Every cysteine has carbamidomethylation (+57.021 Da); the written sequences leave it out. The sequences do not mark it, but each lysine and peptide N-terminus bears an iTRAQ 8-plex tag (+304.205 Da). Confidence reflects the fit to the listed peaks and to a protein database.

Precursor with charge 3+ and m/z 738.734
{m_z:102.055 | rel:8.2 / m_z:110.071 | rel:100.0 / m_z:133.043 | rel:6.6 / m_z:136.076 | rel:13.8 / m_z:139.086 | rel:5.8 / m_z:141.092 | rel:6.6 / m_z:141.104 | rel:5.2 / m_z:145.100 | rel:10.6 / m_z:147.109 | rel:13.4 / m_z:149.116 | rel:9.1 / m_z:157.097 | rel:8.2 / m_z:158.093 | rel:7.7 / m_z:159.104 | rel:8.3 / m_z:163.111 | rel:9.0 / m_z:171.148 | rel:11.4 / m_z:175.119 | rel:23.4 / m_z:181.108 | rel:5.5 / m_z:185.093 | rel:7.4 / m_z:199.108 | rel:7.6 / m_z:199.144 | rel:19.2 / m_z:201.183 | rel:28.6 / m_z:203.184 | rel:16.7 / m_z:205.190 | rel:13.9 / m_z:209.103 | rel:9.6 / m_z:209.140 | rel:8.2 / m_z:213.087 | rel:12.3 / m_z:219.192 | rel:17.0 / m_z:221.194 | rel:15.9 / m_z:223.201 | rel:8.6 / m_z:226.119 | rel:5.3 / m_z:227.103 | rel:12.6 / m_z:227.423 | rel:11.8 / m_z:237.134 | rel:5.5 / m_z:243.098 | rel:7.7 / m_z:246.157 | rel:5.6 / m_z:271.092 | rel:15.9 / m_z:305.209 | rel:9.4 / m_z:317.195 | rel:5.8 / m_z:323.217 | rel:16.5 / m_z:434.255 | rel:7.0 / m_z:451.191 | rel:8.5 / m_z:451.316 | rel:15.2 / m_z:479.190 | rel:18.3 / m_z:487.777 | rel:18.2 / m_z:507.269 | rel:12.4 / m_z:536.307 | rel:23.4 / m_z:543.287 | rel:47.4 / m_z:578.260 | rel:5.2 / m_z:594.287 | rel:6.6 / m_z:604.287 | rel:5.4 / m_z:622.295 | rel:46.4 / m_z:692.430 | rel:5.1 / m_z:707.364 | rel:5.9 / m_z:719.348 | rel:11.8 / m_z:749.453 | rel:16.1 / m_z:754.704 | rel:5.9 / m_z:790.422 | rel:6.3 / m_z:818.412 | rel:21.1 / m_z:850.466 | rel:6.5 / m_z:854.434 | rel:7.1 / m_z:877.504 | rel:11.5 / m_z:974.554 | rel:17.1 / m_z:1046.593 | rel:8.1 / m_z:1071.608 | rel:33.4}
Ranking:
1. SDDPVLPDPPQGPLHVAR: very high, 99%
Modifications: only the fixed ones
Elemental formula: C91[13C]7H156N27[15N]O30
Explained intensity: 46%
Backbone bonds with an ion: 11 of 17
Species: Capra hircus
Measured neutral mass: 2213.180 Da
Assignments:
175.119 → y1
246.157 → y2
692.430 → y6
749.453 → y7
877.504 → y8
974.554 → y9
487.777 → y9++
1071.608 → y10
536.307 → y10++
507.269 → b2
622.295 → b3
719.348 → b4
818.412 → b5
158.093 → y1-NH3
604.287 → b3-H2O
790.422 → a5
185.093 → DP-CO internal
209.140 → HV-CO internal
213.087 → DP internal
226.119 → PQ internal
237.134 → HV internal
110.071 → H immonium

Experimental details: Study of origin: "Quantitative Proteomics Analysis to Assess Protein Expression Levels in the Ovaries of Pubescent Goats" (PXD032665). Source species: Capra hircus. Conditions of this sample: strain: Anhui white goat; material: ovary; itraq mix: prepubertal and pubertal ovaries. Digest: trypsin. Mass spectrometer: Q Exactive HF.